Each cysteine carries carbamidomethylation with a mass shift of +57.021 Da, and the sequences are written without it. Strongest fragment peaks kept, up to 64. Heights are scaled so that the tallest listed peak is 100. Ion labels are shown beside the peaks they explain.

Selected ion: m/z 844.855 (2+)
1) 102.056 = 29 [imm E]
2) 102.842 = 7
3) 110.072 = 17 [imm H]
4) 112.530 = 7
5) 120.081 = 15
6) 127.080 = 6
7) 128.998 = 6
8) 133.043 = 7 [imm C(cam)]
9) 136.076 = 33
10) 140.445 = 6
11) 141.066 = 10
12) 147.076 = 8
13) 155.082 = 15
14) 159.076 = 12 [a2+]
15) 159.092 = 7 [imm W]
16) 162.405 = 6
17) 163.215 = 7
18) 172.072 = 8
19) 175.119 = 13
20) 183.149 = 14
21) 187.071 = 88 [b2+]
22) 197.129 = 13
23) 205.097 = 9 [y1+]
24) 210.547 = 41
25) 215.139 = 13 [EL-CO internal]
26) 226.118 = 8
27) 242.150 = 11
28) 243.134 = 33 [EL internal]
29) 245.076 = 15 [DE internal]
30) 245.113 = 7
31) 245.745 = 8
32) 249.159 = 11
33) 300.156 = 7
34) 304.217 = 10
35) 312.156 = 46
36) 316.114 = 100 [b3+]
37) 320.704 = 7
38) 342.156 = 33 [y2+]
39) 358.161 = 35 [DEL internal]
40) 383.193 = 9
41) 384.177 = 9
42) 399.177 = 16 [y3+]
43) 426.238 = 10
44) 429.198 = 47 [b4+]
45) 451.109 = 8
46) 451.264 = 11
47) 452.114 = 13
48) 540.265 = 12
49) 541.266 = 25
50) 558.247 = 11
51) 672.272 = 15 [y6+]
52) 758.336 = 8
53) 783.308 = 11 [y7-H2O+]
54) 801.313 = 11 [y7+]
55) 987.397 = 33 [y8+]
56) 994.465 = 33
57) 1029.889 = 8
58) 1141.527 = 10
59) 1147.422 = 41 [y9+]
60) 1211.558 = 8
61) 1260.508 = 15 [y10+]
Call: ADELLCWEDSAGHW (high, 99%)
Mods: only the fixed ones; Formula: C74H101N19O25S; Theoretical neutral mass: 1687.6937 Da; Matched intensity: 54%; Cleavages seen: 10 of 13; Protein: Nucleoside diphosphate kinase 3 (NME3, Q13232); Protein positions: 153-166; Taxon: Homo sapiens; Precursor neutral mass: 1687.695 Da; Residues the ladder does not order: A1-D2, D9-A11

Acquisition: Sample source (organism): Homo sapiens. Label-free quantitative proteomics of microvessels isolated from human brain samples to measure drug-metabolizing enzymes, transporters and other proteins for use in physiologically based pharmacokinetic models. The samples are individual donor brains. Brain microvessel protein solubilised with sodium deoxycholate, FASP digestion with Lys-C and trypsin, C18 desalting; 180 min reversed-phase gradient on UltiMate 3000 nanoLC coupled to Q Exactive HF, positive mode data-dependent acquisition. Peptides were produced with trypsin as the protease. Instrument: Q Exactive HF (fragmentation by HCD).